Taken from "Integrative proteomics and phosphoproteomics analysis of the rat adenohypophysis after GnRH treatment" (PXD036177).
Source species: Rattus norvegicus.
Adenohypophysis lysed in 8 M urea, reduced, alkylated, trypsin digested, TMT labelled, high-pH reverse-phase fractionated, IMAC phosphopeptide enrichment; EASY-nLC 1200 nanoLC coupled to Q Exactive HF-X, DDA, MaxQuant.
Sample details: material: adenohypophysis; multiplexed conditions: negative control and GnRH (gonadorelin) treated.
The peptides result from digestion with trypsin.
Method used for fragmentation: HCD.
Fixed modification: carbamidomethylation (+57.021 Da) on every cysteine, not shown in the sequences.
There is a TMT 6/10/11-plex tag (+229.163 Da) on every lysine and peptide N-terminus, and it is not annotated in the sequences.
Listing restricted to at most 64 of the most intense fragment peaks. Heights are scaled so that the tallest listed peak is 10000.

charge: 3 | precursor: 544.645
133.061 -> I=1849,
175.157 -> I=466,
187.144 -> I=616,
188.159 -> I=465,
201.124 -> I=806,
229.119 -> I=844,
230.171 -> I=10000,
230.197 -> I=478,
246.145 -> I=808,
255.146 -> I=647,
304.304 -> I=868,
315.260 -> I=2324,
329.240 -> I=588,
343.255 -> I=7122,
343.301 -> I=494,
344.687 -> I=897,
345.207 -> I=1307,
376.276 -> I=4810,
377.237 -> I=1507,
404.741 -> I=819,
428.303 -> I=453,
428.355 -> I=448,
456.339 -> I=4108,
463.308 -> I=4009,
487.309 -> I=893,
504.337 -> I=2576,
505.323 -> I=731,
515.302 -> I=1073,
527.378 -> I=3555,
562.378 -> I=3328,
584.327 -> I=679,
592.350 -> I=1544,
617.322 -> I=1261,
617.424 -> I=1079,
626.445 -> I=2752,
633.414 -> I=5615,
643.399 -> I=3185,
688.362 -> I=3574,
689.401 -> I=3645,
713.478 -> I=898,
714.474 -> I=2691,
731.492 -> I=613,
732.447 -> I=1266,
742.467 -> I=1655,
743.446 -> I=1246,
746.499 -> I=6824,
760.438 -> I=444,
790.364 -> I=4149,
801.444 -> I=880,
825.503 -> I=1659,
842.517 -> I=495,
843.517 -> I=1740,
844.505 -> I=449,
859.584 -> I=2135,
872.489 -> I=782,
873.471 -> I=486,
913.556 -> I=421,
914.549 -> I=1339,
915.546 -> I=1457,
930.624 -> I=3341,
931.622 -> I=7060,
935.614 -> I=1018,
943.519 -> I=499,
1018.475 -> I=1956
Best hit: SWNALAAPSEK
Match probability: 0.99
PTMs: only the fixed ones | Formula: C68[13C]8H120N16[15N]2O21 | Calculated monoisotopic mass: 1630.9085 Da | Bond coverage: 8 of 10 | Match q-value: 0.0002 | Protein's organism: Rattus norvegicus | Residues the ladder does not order: S1-N3
Assigned peaks: intact tag 230.171, y4++ 345.207, y1 376.276, y2-H2O 487.309, y2 505.323, y3 592.350, b3 617.322, b4 688.362, y4 689.401, y5 760.438, b5 801.444, b6 872.489, b7 943.519